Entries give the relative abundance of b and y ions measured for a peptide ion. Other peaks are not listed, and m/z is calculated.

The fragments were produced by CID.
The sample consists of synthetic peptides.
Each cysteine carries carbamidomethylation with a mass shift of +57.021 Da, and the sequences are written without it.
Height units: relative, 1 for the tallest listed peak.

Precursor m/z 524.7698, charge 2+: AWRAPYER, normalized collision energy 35
#1 175.119|0.364 [y1]
#2 243.135|0.003 [b4^2]
#3 258.124|0.197 [b2]
#4 282.642|0.004 [y4^2]
#5 291.661|0.008 [b5^2]
#6 304.162|0.029 [y2]
#7 318.161|0.005 [y5^2]
#8 373.193|0.023 [b6^2]
#9 396.212|0.135 [y6^2]
#10 414.225|0.322 [b3]
#11 437.714|0.036 [b7^2]
#12 467.225|0.030 [y3]
#13 485.262|0.164 [b4]
#14 489.251|0.063 [y7^2]
#15 564.278|0.502 [y4]
#16 582.315|0.033 [b5]
#17 635.315|0.802 [y5]
#18 745.378|0.250 [b6]
#19 791.416|0.043 [y6]
#20 874.421|1.000 [b7]

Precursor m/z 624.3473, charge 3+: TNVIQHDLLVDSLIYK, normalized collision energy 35
#1 212.134|0.001 [y3^2]
#2 216.098|0.123 [b2]
#3 310.176|0.088 [y2]
#4 312.192|0.004 [y5^2]
#5 315.166|0.099 [b3]
#6 347.188|0.005 [b6^2]
#7 404.701|0.059 [b7^2]
#8 419.239|0.114 [y7^2]
#9 423.260|0.079 [y3]
#10 428.250|0.029 [b4]
#11 461.243|0.216 [b8^2]
#12 475.781|0.087 [y8^2]
#13 517.785|0.281 [b9^2]
#14 532.324|0.035 [y9^2]
#15 536.344|0.042 [y4]
#16 556.309|0.028 [b5]
#17 567.319|0.448 [b10^2]
#18 624.833|0.001 [b11^2]
#19 658.366|0.091 [y11^2]
#20 668.349|0.032 [b12^2]
#21 693.368|0.026 [b6]
#22 722.396|0.255 [y12^2]
#23 724.891|0.038 [b13^2]
#24 738.403|0.833 [y6]
#25 778.938|0.848 [y13^2]
#26 781.433|0.045 [b14^2]
#27 808.395|0.051 [b7]
#28 828.472|1.000 [y14^2]
#29 837.472|0.811 [y7]
#30 862.965|0.036 [b15^2]
#31 885.493|0.076 [y15^2]
#32 921.479|0.137 [b8]
#33 950.556|0.265 [y8]
#34 1034.563|0.120 [b9]
#35 1063.640|0.035 [y9]
#36 1133.631|0.004 [b10]
#37 1178.667|0.009 [y10]
#38 1248.658|0.001 [b11]
#39 1315.726|0.007 [y11]
#40 1335.690|0.001 [b12]

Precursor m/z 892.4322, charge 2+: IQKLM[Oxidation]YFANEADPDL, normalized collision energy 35
#1 344.182|0.448 [y3]
#2 370.245|0.014 [b3]
#3 459.209|0.125 [y4]
#4 470.752|0.001 [b7^2]
#5 483.329|0.042 [b4]
#6 530.246|0.024 [y5]
#7 563.292|0.003 [b9^2]
#8 627.813|0.009 [b10^2]
#9 630.364|0.118 [b5]
#10 659.288|0.036 [y6]
#11 663.332|0.011 [b11^2]
#12 720.845|0.143 [b12^2]
#13 769.371|0.025 [b13^2]
#14 773.331|0.111 [y7]
#15 793.428|0.177 [b6]
#16 826.885|0.191 [b14^2]
#17 835.890|0.038 [y14^2]
#18 844.368|0.165 [y8]
#19 940.496|0.194 [b7]
#20 991.437|0.136 [y9]
#21 1011.533|0.180 [b8]
#22 1125.576|0.094 [b9]
#23 1154.500|0.132 [y10]
#24 1254.619|0.114 [b10]
#25 1301.535|0.053 [y11]
#26 1325.656|0.203 [b11]
#27 1414.620|0.055 [y12]
#28 1440.683|1.000 [b12]
#29 1537.736|0.001 [b13]
#30 1542.714|0.073 [y13]
#31 1652.762|0.001 [b14]
#32 1670.773|0.001 [y14]

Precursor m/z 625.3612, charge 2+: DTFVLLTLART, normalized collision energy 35
#1 217.082|0.002 [b2]
#2 276.167|0.023 [y2]
#3 347.204|0.039 [y3]
#4 364.150|0.009 [b3]
#5 443.790|0.001 [y8^2]
#6 460.288|0.024 [y4]
#7 463.219|0.027 [b4]
#8 517.324|0.004 [y9^2]
#9 561.336|0.031 [y5]
#10 565.832|1.000 [b10^2]
#11 567.848|0.006 [y10^2]
#12 576.303|0.032 [b5]
#13 674.420|0.025 [y6]
#14 689.387|0.040 [b6]
#15 787.504|0.027 [y7]
#16 790.435|0.030 [b7]
#17 886.572|0.018 [y8]
#18 903.519|0.023 [b8]
#19 974.556|0.053 [b9]
#20 1033.641|0.002 [y9]
#21 1130.657|0.029 [b10]
#22 1134.688|0.001 [y10]

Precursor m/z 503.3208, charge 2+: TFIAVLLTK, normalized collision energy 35
#1 147.113|0.002 [y1]
#2 248.160|0.036 [y2]
#3 249.123|0.409 [b2]
#4 287.202|0.001 [y5^2]
#5 361.245|0.056 [y3]
#6 362.207|0.145 [b3]
#7 379.263|0.045 [y7^2]
#8 433.245|0.065 [b4]
#9 452.797|0.015 [y8^2]
#10 474.329|0.081 [y4]
#11 532.313|0.042 [b5]
#12 573.397|0.117 [y5]
#13 644.434|0.422 [y6]
#14 645.397|0.136 [b6]
#15 757.518|1.000 [y7]
#16 758.481|0.286 [b7]
#17 859.529|0.014 [b8]
#18 904.587|0.008 [y8]

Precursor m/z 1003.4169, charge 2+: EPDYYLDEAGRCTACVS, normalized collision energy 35
#1 342.130|0.002 [b3]
#2 365.149|0.060 [y3]
#3 436.186|0.025 [y4]
#4 491.216|0.002 [y9^2]
#5 505.193|0.011 [b4]
#6 537.234|0.012 [y5]
#7 613.250|0.013 [y11^2]
#8 655.288|0.016 [b11^2]
#9 668.256|0.027 [b5]
#10 697.264|0.053 [y6]
#11 735.304|0.018 [b12^2]
#12 751.324|0.012 [y13^2]
#13 781.340|0.059 [b6]
#14 821.346|0.058 [b14^2]
#15 832.856|0.016 [y14^2]
#16 853.365|0.091 [y7]
#17 890.369|0.009 [y15^2]
#18 896.367|0.290 [b7]
#19 901.361|0.510 [b15^2]
#20 910.387|0.290 [y8]
#21 938.896|0.010 [y16^2]
#22 950.896|1.000 [b16^2]
#23 981.424|0.103 [y9]
#24 1025.410|0.043 [b8]
#25 1096.447|0.061 [b9]
#26 1110.467|0.135 [y10]
#27 1153.468|0.020 [b10]
#28 1225.494|0.228 [y11]
#29 1309.570|0.091 [b11]
#30 1338.578|0.141 [y12]
#31 1469.600|0.031 [b12]
#32 1501.641|0.063 [y13]
#33 1570.648|0.049 [b13]
#34 1641.685|0.120 [b14]
#35 1664.704|0.012 [y14]
#36 1779.731|0.003 [y15]
#37 1801.716|0.006 [b15]

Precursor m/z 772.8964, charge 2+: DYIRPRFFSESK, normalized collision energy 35
#1 234.145|0.009 [y2]
#2 279.098|0.015 [b2]
#3 363.187|0.002 [y3]
#4 372.682|0.001 [y6^2]
#5 392.182|0.006 [b3]
#6 401.222|0.010 [b6^2]
#7 450.219|0.008 [y4]
#8 474.756|0.005 [b7^2]
#9 499.259|0.005 [y8^2]
#10 548.283|0.071 [b4]
#11 548.290|0.071 [b8^2]
#12 577.309|0.016 [y9^2]
#13 591.806|0.018 [b9^2]
#14 597.288|0.011 [y5]
#15 633.851|0.033 [y10^2]
#16 645.336|0.004 [b5]
#17 656.328|0.247 [b10^2]
#18 699.844|0.179 [b11^2]
#19 715.383|1.000 [y11^2]
#20 744.356|0.047 [y6]
#21 801.437|0.017 [b6]
#22 900.457|0.004 [y7]
#23 948.505|0.004 [b7]
#24 997.510|0.101 [y8]
#25 1095.573|0.006 [b8]
#26 1153.611|0.003 [y9]
#27 1182.605|0.001 [b9]
#28 1266.695|0.007 [y10]
#29 1311.648|0.003 [b10]
#30 1398.680|0.001 [b11]
#31 1429.759|0.001 [y11]

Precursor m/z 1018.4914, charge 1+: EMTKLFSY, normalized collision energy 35
#1 362.138|0.033 [b3]
#2 416.182|0.005 [y3]
#3 490.233|0.259 [b4]
#4 529.266|0.014 [y4]
#5 603.317|0.516 [b5]
#6 657.361|0.174 [y5]
#7 750.385|1.000 [b6]
#8 758.408|0.251 [y6]
#9 837.417|0.605 [b7]
#10 889.449|0.060 [y7]

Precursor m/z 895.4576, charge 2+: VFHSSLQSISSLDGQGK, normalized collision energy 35
#1 332.193|0.024 [y3]
#2 384.203|0.139 [b3]
#3 389.214|0.265 [y4]
#4 396.198|0.012 [y8^2]
#5 471.235|0.108 [b4]
#6 496.256|0.009 [y10^2]
#7 500.267|0.010 [b9^2]
#8 504.241|0.227 [y5]
#9 558.267|0.070 [b5]
#10 560.286|0.012 [y11^2]
#11 587.299|0.034 [b11^2]
#12 617.325|0.122 [y6]
#13 660.344|0.033 [y13^2]
#14 671.351|0.225 [b6]
#15 701.354|0.043 [b13^2]
#16 704.357|0.232 [y7]
#17 729.865|0.043 [b14^2]
#18 772.389|0.661 [y15^2]
#19 791.389|0.738 [y8]
#20 799.410|0.369 [b7]
#21 822.405|0.043 [b16^2]
#22 845.923|0.116 [y16^2]
#23 886.442|1.000 [b8]
#24 904.473|0.149 [y9]
#25 991.505|0.514 [y10]
#26 999.526|0.224 [b9]
#27 1086.558|0.152 [b10]
#28 1119.564|0.336 [y11]
#29 1173.590|0.034 [b11]
#30 1232.648|0.274 [y12]
#31 1286.674|0.133 [b12]
#32 1319.680|0.283 [y13]
#33 1401.701|0.286 [b13]
#34 1406.712|0.356 [y14]
#35 1458.722|0.037 [b14]
#36 1543.771|0.018 [y15]
#37 1586.781|0.084 [b15]
#38 1643.802|0.044 [b16]

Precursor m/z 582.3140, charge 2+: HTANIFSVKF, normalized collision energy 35
#1 166.086|0.114 [y1]
#2 239.114|0.158 [b2]
#3 269.143|0.012 [b5^2]
#4 294.181|0.299 [y2]
#5 310.151|0.029 [b3]
#6 314.179|0.025 [y5^2]
#7 386.193|0.045 [b7^2]
#8 393.250|0.075 [y3]
#9 424.194|0.049 [b4]
#10 427.742|0.031 [y7^2]
#11 463.261|0.125 [y8^2]
#12 480.282|0.161 [y4]
#13 499.775|1.000 [b9^2]
#14 537.278|0.293 [b5]
#15 627.350|0.092 [y5]
#16 684.346|0.155 [b6]
#17 740.434|0.059 [y6]
#18 771.378|0.143 [b7]
#19 854.477|0.100 [y7]
#20 870.447|0.833 [b8]
#21 925.514|0.349 [y8]
#22 998.542|0.348 [b9]
#23 1026.562|0.252 [y9]

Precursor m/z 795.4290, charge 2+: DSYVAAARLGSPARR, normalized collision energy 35
#1 331.220|0.005 [y2]
#2 366.130|0.016 [b3]
#3 378.727|0.002 [y7^2]
#4 402.257|0.001 [y3]
#5 417.709|0.001 [b8^2]
#6 456.778|0.006 [y8^2]
#7 465.198|0.017 [b4]
#8 474.251|0.005 [b9^2]
#9 492.297|0.005 [y9^2]
#10 499.310|0.014 [y4]
#11 527.815|0.007 [y10^2]
#12 536.235|0.008 [b5]
#13 546.278|0.002 [b11^2]
#14 563.334|0.008 [y11^2]
#15 586.342|0.007 [y5]
#16 607.272|0.014 [b6]
#17 612.868|0.006 [y12^2]
#18 630.323|0.001 [b13^2]
#19 643.363|0.016 [y6]
#20 678.309|0.016 [b7]
#21 694.399|0.038 [y13^2]
#22 708.373|0.448 [b14^2]
#23 737.916|1.000 [y14^2]
#24 756.448|0.262 [y7]
#25 834.410|0.040 [b8]
#26 912.549|0.003 [y8]
#27 947.495|0.016 [b9]
#28 983.586|0.001 [y9]
#29 1004.516|0.024 [b10]
#30 1054.623|0.001 [y10]
#31 1091.548|0.054 [b11]
#32 1125.660|0.001 [y11]
#33 1188.601|0.005 [b12]
#34 1259.638|0.051 [b13]
#35 1387.792|0.002 [y13]
#36 1415.739|0.568 [b14]

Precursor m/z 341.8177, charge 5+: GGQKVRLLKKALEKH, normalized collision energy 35
#1 115.050|0.036 [b2]
#2 138.410|0.008 [y3^3]
#3 142.589|0.017 [y2^2]
#4 156.077|0.415 [y1]
#5 176.104|0.004 [y4^3]
#6 186.106|0.023 [b4^2]
#7 207.111|0.004 [y3^2]
#8 209.463|0.004 [b6^3]
#9 242.482|0.040 [y6^3]
#10 243.109|0.035 [b3]
#11 247.157|0.005 [b7^3]
#12 263.653|0.062 [y4^2]
#13 284.172|0.055 [y2]
#14 285.180|0.028 [y7^3]
#15 299.171|0.129 [y5^2]
#16 313.690|0.066 [b6^2]
#17 360.569|0.027 [y9^3]
#18 363.219|0.128 [y6^2]
#19 370.232|0.243 [b7^2]
#20 370.249|0.243 [b10^3]
#21 371.204|0.037 [b4]
#22 413.214|1.000 [y3]
#23 426.774|0.129 [b8^2]
#24 427.266|0.096 [y7^2]
#25 431.622|0.138 [b12^3]
#26 445.626|0.051 [y11^3]
#27 470.272|0.013 [b5]
#28 474.637|0.418 [b13^3]
#29 483.808|0.013 [y8^2]
#30 488.324|0.074 [y12^3]
#31 490.822|0.126 [b9^2]
#32 517.335|0.017 [b14^3]
#33 526.298|0.062 [y4]
#34 540.350|0.018 [y9^2]
#35 590.388|0.068 [b11^2]
#36 597.336|0.032 [y5]
#37 618.401|0.004 [y10^2]
#38 626.373|0.005 [b6]
#39 646.930|0.030 [b12^2]
#40 711.451|0.001 [b13^2]
#41 725.430|0.003 [y6]
#42 739.457|0.008 [b7]
#43 824.523|0.001 [y14^2]
#44 852.541|0.006 [b8]
#45 853.525|0.002 [y7]